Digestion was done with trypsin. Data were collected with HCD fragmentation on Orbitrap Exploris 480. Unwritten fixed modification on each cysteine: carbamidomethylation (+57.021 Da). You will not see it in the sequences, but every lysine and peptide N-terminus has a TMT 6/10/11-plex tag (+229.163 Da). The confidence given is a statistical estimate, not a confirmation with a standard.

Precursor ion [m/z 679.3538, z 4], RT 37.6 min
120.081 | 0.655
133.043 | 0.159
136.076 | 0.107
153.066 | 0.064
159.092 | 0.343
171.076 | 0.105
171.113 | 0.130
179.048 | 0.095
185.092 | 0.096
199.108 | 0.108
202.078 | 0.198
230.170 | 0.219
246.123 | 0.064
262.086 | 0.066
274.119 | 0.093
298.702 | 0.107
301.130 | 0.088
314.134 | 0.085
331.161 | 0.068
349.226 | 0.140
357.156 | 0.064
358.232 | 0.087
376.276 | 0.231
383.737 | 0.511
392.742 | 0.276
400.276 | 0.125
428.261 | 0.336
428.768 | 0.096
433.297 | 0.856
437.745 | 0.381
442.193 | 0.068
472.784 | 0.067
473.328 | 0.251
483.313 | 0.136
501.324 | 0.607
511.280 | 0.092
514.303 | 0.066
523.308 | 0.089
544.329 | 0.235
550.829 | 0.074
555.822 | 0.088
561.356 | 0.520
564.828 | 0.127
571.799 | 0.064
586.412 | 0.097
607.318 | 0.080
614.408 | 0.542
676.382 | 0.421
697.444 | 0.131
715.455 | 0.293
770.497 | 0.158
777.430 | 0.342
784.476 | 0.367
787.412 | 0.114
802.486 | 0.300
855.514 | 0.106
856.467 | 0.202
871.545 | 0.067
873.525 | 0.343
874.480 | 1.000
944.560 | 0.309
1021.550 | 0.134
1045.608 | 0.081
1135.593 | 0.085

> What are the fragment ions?
376.276 y_1, 433.297 y_2, 561.356 y_3, 676.382 y_4, 777.430 y_5, 874.480 y_6, 437.745 y_6++, 1021.550 y_7, 511.280 y_7++, 1135.593 y_8, 400.276 b_2, 501.324 b_3, 614.408 b_4, 715.455 b_5, 802.486 b_6, 873.525 b_7, 944.560 b_8, 1045.608 b_9, 544.329 y_3-NH3, 856.467 y_6-H2O, 483.313 b_3-H2O, 697.444 b_5-H2O, 784.476 b_6-H2O, 855.514 b_7-H2O, 473.328 a_3, 586.412 a_4, 171.113 internal PT-CO, 199.108 internal PT, 246.123 internal SW-CO, 262.086 internal TC, 274.119 internal SW, 301.130 internal WN, 314.134 internal PTD, 331.161 internal TSAA, 442.193 internal PTDQ, 120.081 imm F, 133.043 imm C(cam), 159.092 imm W, 230.170 intact tag

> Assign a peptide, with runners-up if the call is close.
GITITSAATTCSWNFPTDQGK - 99%